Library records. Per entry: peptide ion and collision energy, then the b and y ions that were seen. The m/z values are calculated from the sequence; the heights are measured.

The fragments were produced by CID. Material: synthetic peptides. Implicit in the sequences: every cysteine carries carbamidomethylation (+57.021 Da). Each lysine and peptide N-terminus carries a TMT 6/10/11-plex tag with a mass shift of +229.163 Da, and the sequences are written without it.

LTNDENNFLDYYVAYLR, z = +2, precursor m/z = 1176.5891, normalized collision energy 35
343.254 3 b1
444.302 4 b2
451.266 2 y3
522.303 5 y4
558.345 6 b3
621.372 4 y5
673.372 40 b4
784.435 9 y6
802.414 11 b5
916.457 9 b6
947.499 100 y7
1030.500 14 b7
1062.526 14 y8
1177.569 11 b8
1290.653 12 b9
1322.678 9 y10
1405.680 65 b10
1436.721 8 y11
1550.764 14 y12
1568.743 7 b11
1679.806 28 y13
1731.806 5 b12
1794.833 5 y14
1830.875 5 b13
1901.912 3 b14
1908.876 5 y15

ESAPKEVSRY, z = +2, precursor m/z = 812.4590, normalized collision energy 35
338.182 2 y2
359.213 30 b1
425.214 5 y3
446.245 33 b2
486.300 7 b5 2+
517.282 33 b3
524.283 41 y4
550.821 21 b6 2+
554.322 24 y7 2+
589.840 12 y8 2+
600.355 16 b7 2+
614.335 3 b4
633.356 67 y9 2+
643.871 16 b8 2+
653.325 14 y5
721.922 100 b9 2+
971.593 11 b5
1010.583 4 y6
1100.635 46 b6
1107.636 70 y7
1178.673 22 y8
1199.704 9 b7
1265.705 50 y9
1286.736 8 b8

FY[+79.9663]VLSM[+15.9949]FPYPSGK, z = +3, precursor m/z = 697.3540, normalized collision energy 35
260.668 6 y3 2+
309.195 33 y4 2+
376.276 17 y1
377.239 5 b1
390.726 3 y5 2+
433.297 13 y2
439.253 56 y6 2+
512.787 53 y7 2+
520.329 11 y3
586.305 10 y8 2+
617.382 100 y4
620.268 12 b2
629.821 5 y9 2+
686.363 15 y10 2+
719.337 4 b3
735.897 3 y11 2+
780.445 11 y5
832.421 13 b4
857.412 2 y12 2+
877.498 31 y6
919.453 5 b5
1024.567 2 y7
1066.488 19 b6
1213.557 39 b7
1473.673 7 b9

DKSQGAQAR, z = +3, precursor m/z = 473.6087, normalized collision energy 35
175.119 18 y1
187.611 1 y3 2+
246.156 4 y2
315.670 2 y6 2+
345.197 27 b1
351.731 15 b2 2+
359.186 4 y7 2+
374.215 4 y3
395.247 15 b3 2+
445.252 18 y4
459.276 29 b4 2+
487.787 19 b5 2+
502.273 16 y5
523.306 42 b6 2+
537.815 65 y8 2+
587.335 100 b7 2+
622.854 83 b8 2+
630.332 33 y6
702.455 3 b2
717.364 8 y7
789.487 2 b3
917.546 1 b4

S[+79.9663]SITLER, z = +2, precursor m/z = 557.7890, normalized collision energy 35
175.119 15 y1
304.162 5 y2
397.169 15 b1
417.246 10 y3
484.201 2 b2
518.293 100 y4
597.285 13 b3
631.377 5 y5
698.332 2 b4
718.409 23 y6
811.416 4 b5
940.459 19 b6

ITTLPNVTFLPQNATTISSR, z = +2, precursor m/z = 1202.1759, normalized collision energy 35
343.254 5 b1
349.183 1 y3
444.302 10 b2
462.267 1 y4
545.350 36 b3
563.315 2 y5
658.434 60 b4
664.362 3 y6
735.400 4 y7
755.486 1 b5
849.442 3 y8
869.529 10 b6
968.598 20 b7
977.501 2 y9
1031.052 1 y19 2+
1069.646 10 b8
1074.554 89 y10
1187.638 13 y11
1216.714 10 b9
1329.798 41 b10
1334.706 13 y12
1435.754 24 y13
1534.822 4 y14
1648.865 3 y15
1668.952 1 b13
1739.989 1 b14
1745.918 100 y16
1841.037 1 b15
1859.002 7 y17
1942.085 1 b16
1960.050 5 y18

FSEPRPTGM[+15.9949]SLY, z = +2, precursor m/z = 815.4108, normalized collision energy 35
377.239 8 b1
464.271 10 b2
522.787 2 b7 2+
551.298 2 b8 2+
593.313 100 b3
624.816 2 b9 2+
627.295 3 y11 2+
668.332 14 b10 2+
687.302 1 y6
690.366 1 b4
724.874 36 b11 2+
846.467 8 b5
1037.508 72 y9
1044.568 1 b7
1101.589 1 b8
1166.551 2 y10
1253.583 8 y11

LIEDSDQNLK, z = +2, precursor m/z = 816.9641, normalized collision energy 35
343.254 22 b1
376.276 41 y1
456.338 17 b2
489.360 16 y2
585.381 22 b3
603.403 15 y3
700.408 90 b4
731.461 100 y4
787.440 9 b5
846.488 7 y5
902.467 80 b6
933.520 76 y6
1030.525 10 b7
1048.547 23 y7
1144.568 16 b8
1177.590 23 y8
1257.652 22 b9
1290.674 24 y9

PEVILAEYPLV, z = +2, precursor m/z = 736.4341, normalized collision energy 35
231.170 1 y2
328.223 49 y3
491.286 32 y4
555.334 1 b3
620.329 7 y5
668.418 5 b4
691.366 5 y6
781.502 7 b5
804.450 2 y7
852.539 12 b6
981.582 36 b7
1144.645 100 b8
1145.645 69 y10